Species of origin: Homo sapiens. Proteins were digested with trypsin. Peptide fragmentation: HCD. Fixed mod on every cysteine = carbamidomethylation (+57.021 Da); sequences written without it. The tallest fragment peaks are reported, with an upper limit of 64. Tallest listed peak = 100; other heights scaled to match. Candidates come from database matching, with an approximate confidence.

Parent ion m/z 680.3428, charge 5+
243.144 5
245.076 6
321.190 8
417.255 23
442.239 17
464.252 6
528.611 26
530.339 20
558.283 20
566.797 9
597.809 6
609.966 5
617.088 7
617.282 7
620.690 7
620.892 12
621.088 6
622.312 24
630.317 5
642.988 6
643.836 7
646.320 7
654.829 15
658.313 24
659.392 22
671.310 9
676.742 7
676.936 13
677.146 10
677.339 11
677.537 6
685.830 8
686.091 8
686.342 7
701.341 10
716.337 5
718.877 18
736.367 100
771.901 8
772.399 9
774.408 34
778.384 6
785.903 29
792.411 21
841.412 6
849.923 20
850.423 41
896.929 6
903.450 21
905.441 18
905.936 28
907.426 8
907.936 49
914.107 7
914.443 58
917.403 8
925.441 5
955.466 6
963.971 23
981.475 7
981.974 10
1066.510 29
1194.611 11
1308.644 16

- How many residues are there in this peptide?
  The peptide is 28 residues long.

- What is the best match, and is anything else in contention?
  GRLDSELRGMQDLVEDFKNKYEDEINKR 0.99

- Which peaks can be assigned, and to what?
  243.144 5 internal-KN
245.076 6 internal-ED
321.190 8 y5-H2O^2
417.255 23 y3
442.239 17 b4
464.252 6 b8^2
528.611 26 y12^3
530.339 20 y4
558.283 20 b10^2
566.797 9 ?
597.809 6 y9^2
609.966 5 y14^3
617.088 7 ?
617.282 7 ?
620.690 7 ?
620.892 12 ?
621.088 6 ?
622.312 24 b11^2
630.317 5 a6
642.988 6 y15^3
643.836 7 ?
646.320 7 y10-NH3^2
654.829 15 y10^2
658.313 24 b6
659.392 22 ?
671.310 9 b12-NH3^2
676.742 7 parent-H2O^5
676.936 13 parent-NH3^5
677.146 10 ?
677.339 11 ?
677.537 6 ?
685.830 8 ?
686.091 8 ?
686.342 7 ?
701.341 10 ?
716.337 5 ?
718.877 18 y11^2
736.367 100 b13^2
771.901 8 ?
772.399 9 ?
774.408 34 y6
778.384 6 ?
785.903 29 b14^2
792.411 21 y12^2
841.412 6 b15-H2O^2
849.923 20 y13^2
850.423 41 b15^2
896.929 6 ?
903.450 21 y7
905.441 18 y14-H2O^2
905.936 28 y14-NH3^2
907.426 8 ?
907.936 49 b16^2
914.107 7 ?
914.443 58 y14^2
917.403 8 ?
925.441 5 ?
955.466 6 y15-NH3^2
963.971 23 y15^2
981.475 7 b17^2
981.974 10 b17^2 isotope
1066.510 29 y8
1194.611 11 y9
1308.644 16 y10

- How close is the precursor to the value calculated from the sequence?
  From the calculated m/z, 680.3419, an error of +1.3 ppm follows.

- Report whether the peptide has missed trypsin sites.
  5, namely after R2, R8, K18, K20 and K27.

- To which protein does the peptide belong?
  Keratin, type II cytoskeletal 6A (KRT6A, P02538), residues 233 to 260.

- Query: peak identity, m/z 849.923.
  Peak m/z 849.923 -> y13^2: the last 13 residues (DFKNKYEDEINKR), charge 2+.